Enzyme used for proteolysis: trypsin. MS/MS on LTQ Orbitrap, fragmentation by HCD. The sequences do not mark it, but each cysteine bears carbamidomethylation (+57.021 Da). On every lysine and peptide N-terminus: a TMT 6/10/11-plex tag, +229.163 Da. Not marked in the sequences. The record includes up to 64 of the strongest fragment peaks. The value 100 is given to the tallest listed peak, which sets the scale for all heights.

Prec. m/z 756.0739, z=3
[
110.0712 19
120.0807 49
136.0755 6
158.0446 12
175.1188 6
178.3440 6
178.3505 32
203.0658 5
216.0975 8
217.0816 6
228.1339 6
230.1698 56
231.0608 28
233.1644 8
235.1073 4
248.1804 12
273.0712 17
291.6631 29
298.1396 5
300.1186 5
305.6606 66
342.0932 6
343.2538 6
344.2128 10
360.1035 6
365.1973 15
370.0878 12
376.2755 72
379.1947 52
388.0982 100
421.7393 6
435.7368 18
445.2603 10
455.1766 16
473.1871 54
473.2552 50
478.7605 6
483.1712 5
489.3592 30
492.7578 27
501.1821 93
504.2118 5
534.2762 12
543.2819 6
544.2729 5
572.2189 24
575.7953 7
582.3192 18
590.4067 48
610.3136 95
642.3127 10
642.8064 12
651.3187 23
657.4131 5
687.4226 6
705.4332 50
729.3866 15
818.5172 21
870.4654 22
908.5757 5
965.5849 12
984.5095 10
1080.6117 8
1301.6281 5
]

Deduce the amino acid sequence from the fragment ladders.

Since the precursor at m/z 756.0739 has charge 3+, its neutral mass is 2265.200 Da.

y series, read from the C-terminus, beginning at water plus a proton (19.018):
y1 376.2755: +357.2577 = K(+229.16)
y2 489.3592: +113.0837 = L/I
y3 590.4067: +101.0475 = T
y4 705.4332: +115.0265 = D
y5 818.5172: +113.0840 = L/I
y6 965.5849: +147.0677 = F
y7 1080.6117: +115.0268 = D
From: last y ion; to: whole peptide (MH+); difference: 1185.60 = a stretch that the mass alone does not identify

Beginning at a proton (1.007), read the b ions from the N-terminus:
b1 344.2128: +343.2055 = N with the terminal +229.16
b2 473.2552: +129.0424 = E
b3 610.3136: +137.0584 = H
b5 870.4654: +260.1518 = a gap that fits F + L/I (order open)
b6 984.5095: +114.0441 = N
b? 1301.6281: +317.1186 = a gap that fits M + W (order open)

Between the cleavages of b 984.5095 and y 1080.6117, by the precursor mass: 202.09 = a gap that fits A + M, or T + T (order open)

Sequence with mass gaps: NEH[260.1518 Da]N[202.09 Da]DFLDTLK. L is written for L/I.

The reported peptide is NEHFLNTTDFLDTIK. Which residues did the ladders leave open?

The gap of 260.1518 is FL, calculated 260.152.
The gap of 202.09 is TT, calculated 202.095.
Total: 2265.205 Da calculated, 2265.200 Da from the precursor.

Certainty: 0.99
Explained peaks: y1 = 376.2755, y2 = 489.3592, y3 = 590.4067, y4 = 705.4332, y5 = 818.5172, y6 = 965.5849, y7 = 1080.6117, b1 = 344.2128, b2 = 473.2552, b3 = 610.3136, b3++ = 305.6606, b4++ = 379.1947, b5 = 870.4654, b5++ = 435.7368, b6 = 984.5095, b6++ = 492.7578, b7++ = 543.2819, b9 = 1301.6281, b9++ = 651.3187, y4-H2O = 687.4226, b7-H2O++ = 534.2762, b9-H2O++ = 642.3127, b9-NH3++ = 642.8064, a2 = 445.2603, a3 = 582.3192, internal NT = 216.0975, internal TD = 217.0816, internal LN = 228.1339, imm(H) = 110.0712, imm(F) = 120.0807, intact tag = 230.1698